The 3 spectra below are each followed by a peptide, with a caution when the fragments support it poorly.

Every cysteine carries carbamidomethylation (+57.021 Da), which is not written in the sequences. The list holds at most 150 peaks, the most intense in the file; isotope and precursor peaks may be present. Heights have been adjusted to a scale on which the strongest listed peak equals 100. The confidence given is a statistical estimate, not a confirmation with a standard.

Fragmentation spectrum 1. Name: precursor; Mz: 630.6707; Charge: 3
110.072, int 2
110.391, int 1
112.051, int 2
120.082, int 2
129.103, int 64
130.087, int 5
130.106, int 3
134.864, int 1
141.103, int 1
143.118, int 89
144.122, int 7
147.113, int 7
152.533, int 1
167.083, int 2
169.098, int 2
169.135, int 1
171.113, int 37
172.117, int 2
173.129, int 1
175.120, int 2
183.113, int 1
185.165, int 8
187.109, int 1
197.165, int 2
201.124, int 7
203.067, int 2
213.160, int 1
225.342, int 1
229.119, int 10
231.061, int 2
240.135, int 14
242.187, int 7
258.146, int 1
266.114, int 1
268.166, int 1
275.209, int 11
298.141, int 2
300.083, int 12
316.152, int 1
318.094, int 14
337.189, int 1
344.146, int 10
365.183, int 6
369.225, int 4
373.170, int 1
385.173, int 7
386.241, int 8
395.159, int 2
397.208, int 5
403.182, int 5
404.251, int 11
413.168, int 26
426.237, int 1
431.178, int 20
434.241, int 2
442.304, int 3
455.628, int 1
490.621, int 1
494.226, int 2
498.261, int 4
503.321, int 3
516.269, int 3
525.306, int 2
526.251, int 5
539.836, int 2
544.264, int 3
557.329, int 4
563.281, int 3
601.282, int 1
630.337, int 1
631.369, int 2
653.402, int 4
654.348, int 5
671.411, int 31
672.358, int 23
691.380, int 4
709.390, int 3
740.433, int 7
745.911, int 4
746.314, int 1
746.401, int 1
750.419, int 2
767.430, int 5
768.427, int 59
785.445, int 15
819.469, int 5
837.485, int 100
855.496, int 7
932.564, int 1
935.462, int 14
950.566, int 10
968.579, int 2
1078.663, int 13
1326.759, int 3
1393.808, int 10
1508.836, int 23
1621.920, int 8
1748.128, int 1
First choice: AVIDDSIKIPS[Phospho]PAVEKK (0.99)
Precursor mass error: -0.4 ppm | Matched intensity: 72% | Cleavages seen: 9 of 16
Marked peaks: {"129.103": "y1-H2O", "130.087": "y1-NH3", "130.106": "y1-H2O isotope", "141.103": "internal PA-CO", "143.118": "a2", "144.122": "a2 isotope", "147.113": "y1", "169.098": "internal PA", "171.113": "b2", "172.117": "b2 isotope", "173.129": "internal SI-CO", "183.113": "internal SI-H2O", "185.165": "internal VI-CO", "201.124": "internal SI", "203.067": "internal DS", "213.160": "internal VI", "229.119": "internal ID", "231.061": "internal DD", "240.135": "internal EK-H2O", "242.187": "internal IK", "258.146": "internal EK", "268.166": "internal PAV", "275.209": "y2", "298.141": "internal DSI-H2O", "300.083": "internal DDS-H2O", "316.152": "internal DSI", "318.094": "internal DDS", "344.146": "internal IDD", "386.241": "y3-H2O", "397.208": "internal PAVE", "404.251": "y3", "431.178": "internal IDDS", "442.304": "internal SIKI", "503.321": "y4", "516.269": "y9-NH3++", "525.306": "internal PAVEK", "539.836": "y10-H3PO4++", "557.329": "y5-NH3", "601.282": "b6", "653.402": "y6-H2O", "671.411": "y6", "740.433": "y7-H3PO4", "746.401": "y13++", "837.485": "y8-H3PO4", "935.462": "y8", "950.566": "y9-H3PO4", "1078.663": "y10-H3PO4", "1393.808": "y13-H3PO4", "1508.836": "y14-H3PO4", "1621.920": "y15-H3PO4"}

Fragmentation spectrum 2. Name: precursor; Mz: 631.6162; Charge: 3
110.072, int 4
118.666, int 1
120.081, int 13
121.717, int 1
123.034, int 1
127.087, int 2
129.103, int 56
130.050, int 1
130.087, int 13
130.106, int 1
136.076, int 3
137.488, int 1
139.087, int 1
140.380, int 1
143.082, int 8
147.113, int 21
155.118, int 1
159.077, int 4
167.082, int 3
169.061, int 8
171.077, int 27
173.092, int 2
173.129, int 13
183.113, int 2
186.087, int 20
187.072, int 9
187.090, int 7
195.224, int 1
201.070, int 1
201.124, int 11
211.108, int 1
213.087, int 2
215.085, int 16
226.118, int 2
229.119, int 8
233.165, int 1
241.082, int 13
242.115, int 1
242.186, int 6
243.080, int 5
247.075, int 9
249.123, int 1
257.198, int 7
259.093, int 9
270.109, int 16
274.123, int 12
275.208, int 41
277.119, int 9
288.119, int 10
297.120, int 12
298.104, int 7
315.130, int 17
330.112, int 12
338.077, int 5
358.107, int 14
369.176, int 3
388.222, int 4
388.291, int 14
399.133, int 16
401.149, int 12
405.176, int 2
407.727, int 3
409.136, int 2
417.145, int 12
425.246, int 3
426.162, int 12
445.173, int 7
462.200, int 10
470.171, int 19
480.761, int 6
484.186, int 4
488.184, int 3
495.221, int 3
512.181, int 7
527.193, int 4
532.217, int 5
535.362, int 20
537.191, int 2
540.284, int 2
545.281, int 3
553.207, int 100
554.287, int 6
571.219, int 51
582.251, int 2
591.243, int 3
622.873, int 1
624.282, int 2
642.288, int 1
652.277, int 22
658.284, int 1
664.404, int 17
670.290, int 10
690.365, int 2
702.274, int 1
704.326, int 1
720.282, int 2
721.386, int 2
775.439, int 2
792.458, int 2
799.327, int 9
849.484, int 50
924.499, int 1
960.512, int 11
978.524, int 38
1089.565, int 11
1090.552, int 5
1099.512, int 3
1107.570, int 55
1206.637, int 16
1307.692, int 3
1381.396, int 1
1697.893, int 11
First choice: S[Phospho]TMDATVEEGQEFIKK (0.55) / ST[Phospho]MDATVEEGQEFIKK (0.45)
The fragments leave the site open.
Marked peaks (best match): {"120.081": "immonium F", "129.103": "y1-H2O", "130.087": "y1-NH3", "130.106": "y1-H2O isotope", "147.113": "y1", "171.077": "b2-H3PO4", "257.198": "y2-H2O", "270.109": "internal DAT-H2O", "275.208": "y2", "288.119": "internal DAT", "297.120": "internal EGQ-H2O", "315.130": "internal EGQ", "388.222": "y6-NH3++", "388.291": "y3", "405.176": "internal QEF", "417.145": "b4-H3PO4", "425.246": "y7++", "462.200": "internal GQEF", "480.761": "y8-H2O++", "488.184": "b5-H3PO4", "535.362": "y4", "545.281": "y9-H2O++", "554.287": "y9++", "664.404": "y5", "775.439": "y6-NH3", "792.458": "y6", "849.484": "y7", "960.512": "y8-H2O", "978.524": "y8", "1089.565": "y9-H2O", "1090.552": "y9-NH3", "1107.570": "y9", "1206.637": "y10", "1307.692": "y11"}

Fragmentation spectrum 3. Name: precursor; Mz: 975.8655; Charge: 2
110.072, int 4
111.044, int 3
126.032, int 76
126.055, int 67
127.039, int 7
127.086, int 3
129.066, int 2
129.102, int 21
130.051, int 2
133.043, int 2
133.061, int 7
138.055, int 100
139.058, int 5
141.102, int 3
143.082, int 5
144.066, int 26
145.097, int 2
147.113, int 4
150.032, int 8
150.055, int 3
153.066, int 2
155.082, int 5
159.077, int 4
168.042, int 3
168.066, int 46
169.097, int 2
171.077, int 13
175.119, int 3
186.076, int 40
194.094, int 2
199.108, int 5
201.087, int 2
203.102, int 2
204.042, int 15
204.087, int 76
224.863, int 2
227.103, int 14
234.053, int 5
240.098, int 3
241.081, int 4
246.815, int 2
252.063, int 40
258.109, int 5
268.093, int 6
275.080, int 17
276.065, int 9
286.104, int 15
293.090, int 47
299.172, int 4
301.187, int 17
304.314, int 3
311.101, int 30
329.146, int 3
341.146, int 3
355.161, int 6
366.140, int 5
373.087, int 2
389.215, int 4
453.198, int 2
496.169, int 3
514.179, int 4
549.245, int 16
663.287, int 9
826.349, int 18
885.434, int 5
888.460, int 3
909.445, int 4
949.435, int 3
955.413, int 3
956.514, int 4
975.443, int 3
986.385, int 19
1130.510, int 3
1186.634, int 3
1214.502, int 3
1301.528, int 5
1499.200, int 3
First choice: DCTEGSSDLCYNCNQK (0.90)
Precursor mass error: -1.3 ppm | Matched intensity: 12% | Cleavages seen: 9 of 15
Marked peaks: {"129.102": "y1-H2O", "133.043": "immonium C(cam)", "147.113": "y1", "276.065": "b2", "389.215": "y3", "549.245": "y4", "663.287": "y5", "826.349": "y6", "986.385": "y7", "1214.502": "y9", "1301.528": "y10"}

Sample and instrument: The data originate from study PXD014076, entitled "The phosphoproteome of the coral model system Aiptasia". Source species: Exaiptasia diaphana. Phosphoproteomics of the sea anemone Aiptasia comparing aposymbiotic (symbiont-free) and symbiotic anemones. Enzyme: trypsin. Processing: isotope clusters collapsed and converted to charge 1; other peaks left as measured.